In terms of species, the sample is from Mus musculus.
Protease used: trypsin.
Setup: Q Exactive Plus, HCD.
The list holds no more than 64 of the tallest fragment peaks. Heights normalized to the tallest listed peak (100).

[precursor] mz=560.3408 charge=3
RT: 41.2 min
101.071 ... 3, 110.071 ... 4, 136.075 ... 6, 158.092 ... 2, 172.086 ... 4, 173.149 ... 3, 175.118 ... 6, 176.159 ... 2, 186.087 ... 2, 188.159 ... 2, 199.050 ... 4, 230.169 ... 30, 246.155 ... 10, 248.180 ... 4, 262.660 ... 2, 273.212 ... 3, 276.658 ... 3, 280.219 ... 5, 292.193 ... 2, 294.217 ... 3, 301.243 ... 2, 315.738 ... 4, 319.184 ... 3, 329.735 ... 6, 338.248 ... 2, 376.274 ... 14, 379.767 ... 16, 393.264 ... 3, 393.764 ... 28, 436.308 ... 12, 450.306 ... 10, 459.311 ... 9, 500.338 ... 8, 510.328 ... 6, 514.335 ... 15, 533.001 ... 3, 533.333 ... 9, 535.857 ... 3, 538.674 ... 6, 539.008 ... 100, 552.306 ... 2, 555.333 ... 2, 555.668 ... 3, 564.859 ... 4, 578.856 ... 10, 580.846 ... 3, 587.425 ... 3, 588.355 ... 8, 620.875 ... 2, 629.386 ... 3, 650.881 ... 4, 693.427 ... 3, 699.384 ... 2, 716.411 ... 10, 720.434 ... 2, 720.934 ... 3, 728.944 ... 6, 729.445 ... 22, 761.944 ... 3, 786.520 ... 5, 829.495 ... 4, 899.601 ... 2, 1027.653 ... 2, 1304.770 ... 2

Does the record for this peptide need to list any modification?
Reportable modification: yes; a TMT 6/10/11-plex tag on the N-terminus, a TMT 6/10/11-plex tag on K1, oxidation on M7 and a TMT 6/10/11-plex tag on K8.

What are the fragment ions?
{"Q immonium": 101.071, "whole tag": 230.169, "b1 2+": 294.217, "b2 2+": 329.735, "y1": 376.274, "b3 2+": 393.764, "b4 2+": 450.306, "y2-CH4SO": 459.311, "b5 2+": 514.335, "precursor-CH4SO 3+": 539.008, "b6 2+": 578.856, "b1": 587.425, "y3-CH4SO": 588.355, "y4-CH4SO": 716.411, "b3": 786.520, "y5-CH4SO": 829.495, "b4": 899.601, "b5": 1027.653}

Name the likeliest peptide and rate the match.
  [TMT6plex]-K[TMT6plex]AQIQEM[Oxidation]K[TMT6plex] (very strong)